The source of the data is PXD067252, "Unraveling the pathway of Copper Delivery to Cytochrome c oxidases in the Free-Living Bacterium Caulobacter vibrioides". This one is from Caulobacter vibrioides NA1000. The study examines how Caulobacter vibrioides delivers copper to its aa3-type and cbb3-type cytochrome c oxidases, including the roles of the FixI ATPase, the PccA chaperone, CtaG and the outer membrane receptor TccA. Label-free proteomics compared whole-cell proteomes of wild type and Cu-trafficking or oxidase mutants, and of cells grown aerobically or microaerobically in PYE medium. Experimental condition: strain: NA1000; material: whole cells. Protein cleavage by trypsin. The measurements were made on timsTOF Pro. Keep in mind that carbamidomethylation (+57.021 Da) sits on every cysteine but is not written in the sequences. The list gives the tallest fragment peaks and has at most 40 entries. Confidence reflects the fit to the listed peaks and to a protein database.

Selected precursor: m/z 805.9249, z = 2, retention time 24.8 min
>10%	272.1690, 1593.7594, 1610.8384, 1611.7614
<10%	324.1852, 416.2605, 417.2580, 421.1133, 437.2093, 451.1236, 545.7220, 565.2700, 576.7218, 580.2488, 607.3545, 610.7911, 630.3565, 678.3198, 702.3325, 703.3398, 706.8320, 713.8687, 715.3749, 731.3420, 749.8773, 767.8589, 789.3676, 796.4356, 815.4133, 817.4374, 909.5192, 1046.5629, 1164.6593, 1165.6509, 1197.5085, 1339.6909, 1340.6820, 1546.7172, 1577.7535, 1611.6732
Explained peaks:
- 272.1690: y2
- 437.2093: b4
- 565.2700: b5
- 702.3325: b6
- 713.8687: y13^2
- 796.4356: y8
- 815.4133: b7
- 909.5192: y9
- 1046.5629: y10
- 1339.6909: b13
- 1610.8384: prec
Candidates, best first:
1. IAHDQHLPALAGDPR - fair
2. IAHDQHLPAIAGDPR - speculative
Observed mass: 1609.835 Da